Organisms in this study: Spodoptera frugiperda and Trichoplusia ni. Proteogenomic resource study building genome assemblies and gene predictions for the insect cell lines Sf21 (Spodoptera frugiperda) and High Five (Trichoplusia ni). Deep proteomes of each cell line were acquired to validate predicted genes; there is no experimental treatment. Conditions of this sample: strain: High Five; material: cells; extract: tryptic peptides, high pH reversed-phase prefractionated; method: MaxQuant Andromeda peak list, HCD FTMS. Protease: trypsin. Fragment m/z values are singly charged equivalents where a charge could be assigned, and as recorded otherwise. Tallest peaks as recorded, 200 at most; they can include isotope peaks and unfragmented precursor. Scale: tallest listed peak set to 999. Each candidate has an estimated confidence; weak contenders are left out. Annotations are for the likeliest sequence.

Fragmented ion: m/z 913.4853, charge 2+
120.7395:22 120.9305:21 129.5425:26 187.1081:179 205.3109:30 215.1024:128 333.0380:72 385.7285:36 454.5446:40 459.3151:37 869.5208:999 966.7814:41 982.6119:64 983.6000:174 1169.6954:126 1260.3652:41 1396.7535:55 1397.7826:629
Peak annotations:
869.5208 y9
982.6119 y10 +I
1396.7535 y13 +PMW
215.1024 b2 +DV
187.1081 a2
Possible identities:
#1 DVSQPMWIPLIAGATAR (0.90)
Error: +0.2 ppm | Matched intensity: 52% | From protein: Solute carrier family 25 member 40-like isoform X1 (LOC113496961, A0A7E5VV01) | Location: 137-153 | Taxon: Trichoplusia ni | Observed mass: 1824.956 Da | Residues whose order the peaks leave open: D1-V2, S3-Q4, P5-W7, P9-R17